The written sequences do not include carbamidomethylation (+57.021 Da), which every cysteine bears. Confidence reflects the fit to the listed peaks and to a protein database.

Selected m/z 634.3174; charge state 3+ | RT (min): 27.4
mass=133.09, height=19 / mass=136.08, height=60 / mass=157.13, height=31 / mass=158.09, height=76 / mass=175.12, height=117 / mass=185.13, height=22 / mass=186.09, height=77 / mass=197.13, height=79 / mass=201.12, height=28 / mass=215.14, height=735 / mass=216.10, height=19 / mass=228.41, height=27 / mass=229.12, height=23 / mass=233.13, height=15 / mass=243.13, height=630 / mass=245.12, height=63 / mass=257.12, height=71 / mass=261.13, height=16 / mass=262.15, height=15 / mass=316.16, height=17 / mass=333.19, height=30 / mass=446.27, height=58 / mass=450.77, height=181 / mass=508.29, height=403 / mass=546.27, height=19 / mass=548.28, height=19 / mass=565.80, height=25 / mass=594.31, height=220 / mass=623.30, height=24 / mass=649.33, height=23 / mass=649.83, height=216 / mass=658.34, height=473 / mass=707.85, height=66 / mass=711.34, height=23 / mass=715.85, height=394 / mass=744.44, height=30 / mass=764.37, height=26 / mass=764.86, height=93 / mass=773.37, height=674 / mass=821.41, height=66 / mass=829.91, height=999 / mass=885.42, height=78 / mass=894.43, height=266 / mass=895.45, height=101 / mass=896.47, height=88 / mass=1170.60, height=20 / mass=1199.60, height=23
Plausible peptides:
1) LEIDDQGDDRAQVLASR: near certain
PTMs: none | Molecular formula: C77H129N25O31 | Intensity explained: 88% | Cleavages seen: 14 of 16 | From protein: ACT domain protein (CCNA_01092, A0A0H3C6G6) | Residues: 68-84 | Protein's organism: Caulobacter vibrioides | Precursor neutral mass: 1899.930 Da
Marked peaks: 157.13 int. LA-CO | 158.09 y1-NH3+ | 175.12 y1+ | 185.13 int. LA | 186.09 int. QG | 201.12 int. ID-CO | 215.14 a2+ | 229.12 int. ID | 243.13 b2+ | 245.12 y2-NH3+ | 262.15 y2+ | 316.16 y3-NH3+ | 333.19 y3+ | 446.27 y4+ | 450.77 y8++ | 508.29 y9++ | 565.80 y10++ | 594.31 y11++ | 649.33 y12-H2O++ | 649.83 y12-NH3++ | 658.34 y12++ | 715.85 y13++ | 744.44 y7+ | 764.37 y14-H2O++ | 773.37 y14++ | 829.91 y15++ | 885.42 y16-H2O++ | 894.43 y16++

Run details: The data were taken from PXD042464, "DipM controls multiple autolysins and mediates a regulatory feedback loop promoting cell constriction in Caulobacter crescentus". The material is from Caulobacter vibrioides. Sample conditions: strain: NA1000 derivative; material: cells; extract: anti-FLAG co-immunoprecipitation after formaldehyde crosslinking. The protease here was trypsin. The instrument in this experiment was Q Exactive Plus; ions were fragmented by HCD.